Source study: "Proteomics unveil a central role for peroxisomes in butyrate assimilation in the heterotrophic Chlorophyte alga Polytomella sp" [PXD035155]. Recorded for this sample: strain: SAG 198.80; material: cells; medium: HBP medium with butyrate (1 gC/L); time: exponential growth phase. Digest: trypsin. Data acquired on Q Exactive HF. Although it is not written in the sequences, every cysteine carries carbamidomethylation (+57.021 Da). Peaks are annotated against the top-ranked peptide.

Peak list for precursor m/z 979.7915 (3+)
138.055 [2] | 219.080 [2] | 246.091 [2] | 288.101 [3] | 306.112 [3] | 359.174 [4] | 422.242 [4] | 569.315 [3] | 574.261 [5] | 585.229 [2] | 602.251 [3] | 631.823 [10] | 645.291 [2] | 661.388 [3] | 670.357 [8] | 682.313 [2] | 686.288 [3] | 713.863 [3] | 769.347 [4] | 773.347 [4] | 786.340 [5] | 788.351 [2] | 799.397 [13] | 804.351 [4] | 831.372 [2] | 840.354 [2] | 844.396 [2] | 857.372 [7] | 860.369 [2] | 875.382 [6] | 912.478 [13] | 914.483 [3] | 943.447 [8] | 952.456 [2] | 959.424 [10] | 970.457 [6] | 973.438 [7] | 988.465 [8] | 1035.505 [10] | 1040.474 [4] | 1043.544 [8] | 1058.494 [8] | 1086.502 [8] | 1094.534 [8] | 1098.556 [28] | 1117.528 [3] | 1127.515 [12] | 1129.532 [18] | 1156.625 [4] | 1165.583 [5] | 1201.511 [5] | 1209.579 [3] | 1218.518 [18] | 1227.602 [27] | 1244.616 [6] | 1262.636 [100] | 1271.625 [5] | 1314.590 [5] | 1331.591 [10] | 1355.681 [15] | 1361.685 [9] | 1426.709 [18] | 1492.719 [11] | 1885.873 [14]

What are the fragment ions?
219.080: b2, 288.101: b3-H2O, 306.112: b3, 422.242: y4, 569.315: y5, 670.357: y6, 713.863: y12++, 799.397: y7, 912.478: y8, 943.447: y16++, 970.457: y17-NH3++, 1035.505: y18++, 1098.556: y9, 1129.532: y20++, 1209.579: y10-H2O, 1227.602: y10, 1355.681: y11, 1426.709: y12, 1885.873: y16

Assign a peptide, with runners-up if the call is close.
AM[+15.9949]SLNM[+15.9949]GMLASNEEAKEWIETFGFAK
Probability correct: 95%
Competing matches: AM[+15.9949]SLNMGM[+15.9949]LASNEEAKEWIETFGFAK, probability 5%
Positional isomers that this scan does not fully resolve.

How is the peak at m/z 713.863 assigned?
m/z 713.863 corresponds to y12++, i.e. the last 12 residues (AKEWIETFGFAK), charge 2+.